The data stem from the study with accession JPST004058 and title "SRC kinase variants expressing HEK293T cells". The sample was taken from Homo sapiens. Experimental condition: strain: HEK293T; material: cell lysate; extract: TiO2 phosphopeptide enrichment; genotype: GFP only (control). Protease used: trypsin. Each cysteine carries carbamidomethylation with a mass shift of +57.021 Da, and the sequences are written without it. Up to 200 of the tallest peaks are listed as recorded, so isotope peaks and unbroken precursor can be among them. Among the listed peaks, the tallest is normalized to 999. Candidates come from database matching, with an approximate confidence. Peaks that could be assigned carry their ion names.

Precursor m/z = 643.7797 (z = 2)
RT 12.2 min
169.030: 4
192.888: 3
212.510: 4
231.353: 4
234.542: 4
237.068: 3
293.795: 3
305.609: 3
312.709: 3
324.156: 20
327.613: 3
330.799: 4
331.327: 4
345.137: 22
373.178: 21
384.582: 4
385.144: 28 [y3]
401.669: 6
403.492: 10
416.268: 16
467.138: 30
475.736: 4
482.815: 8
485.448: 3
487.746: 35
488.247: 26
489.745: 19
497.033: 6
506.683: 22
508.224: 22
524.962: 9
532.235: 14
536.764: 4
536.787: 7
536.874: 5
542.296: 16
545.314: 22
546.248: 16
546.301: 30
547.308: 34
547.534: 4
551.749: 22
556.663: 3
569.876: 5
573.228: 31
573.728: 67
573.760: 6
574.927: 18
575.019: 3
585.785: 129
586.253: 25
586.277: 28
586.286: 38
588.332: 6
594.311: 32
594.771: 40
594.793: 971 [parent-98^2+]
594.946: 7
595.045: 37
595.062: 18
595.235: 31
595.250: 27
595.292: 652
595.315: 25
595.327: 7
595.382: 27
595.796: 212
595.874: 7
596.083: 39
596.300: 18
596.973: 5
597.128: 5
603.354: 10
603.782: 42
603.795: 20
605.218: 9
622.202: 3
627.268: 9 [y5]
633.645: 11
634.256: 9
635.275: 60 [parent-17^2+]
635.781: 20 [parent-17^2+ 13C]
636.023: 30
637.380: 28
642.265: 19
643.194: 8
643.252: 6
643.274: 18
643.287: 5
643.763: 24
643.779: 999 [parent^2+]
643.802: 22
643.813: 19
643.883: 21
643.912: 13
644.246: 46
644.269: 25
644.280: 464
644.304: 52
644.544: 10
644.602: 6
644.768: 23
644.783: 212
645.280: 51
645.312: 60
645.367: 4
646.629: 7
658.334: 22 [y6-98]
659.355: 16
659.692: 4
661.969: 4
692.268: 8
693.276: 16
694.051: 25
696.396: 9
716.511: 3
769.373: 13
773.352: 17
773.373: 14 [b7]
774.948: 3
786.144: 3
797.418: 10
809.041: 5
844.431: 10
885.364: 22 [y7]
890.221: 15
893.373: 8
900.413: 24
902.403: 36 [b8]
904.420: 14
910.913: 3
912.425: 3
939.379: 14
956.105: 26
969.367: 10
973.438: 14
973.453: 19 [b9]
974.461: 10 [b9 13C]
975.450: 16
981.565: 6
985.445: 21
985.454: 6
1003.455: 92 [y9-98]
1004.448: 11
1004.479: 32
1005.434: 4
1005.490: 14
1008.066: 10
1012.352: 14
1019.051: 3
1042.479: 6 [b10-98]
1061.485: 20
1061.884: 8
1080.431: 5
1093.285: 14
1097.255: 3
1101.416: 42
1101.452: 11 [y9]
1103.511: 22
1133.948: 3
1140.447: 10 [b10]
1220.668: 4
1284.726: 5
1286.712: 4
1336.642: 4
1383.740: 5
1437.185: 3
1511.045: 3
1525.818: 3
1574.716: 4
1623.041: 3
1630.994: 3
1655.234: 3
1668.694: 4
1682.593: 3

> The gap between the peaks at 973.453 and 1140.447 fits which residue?
Observed 166.994, residue mass 166.998, matched to serine (S) with phosphorylation.

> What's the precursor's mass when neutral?
1285.545 Da, where the mass equals 2 times (m/z − 1.00728).

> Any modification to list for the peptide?
Yes, phosphorylation on S10.

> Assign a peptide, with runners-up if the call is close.
1. GKSEEELEAS[Phospho]K, firm, 99%

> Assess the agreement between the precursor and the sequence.
Error +0.7 ppm vs. calculated m/z 643.7792.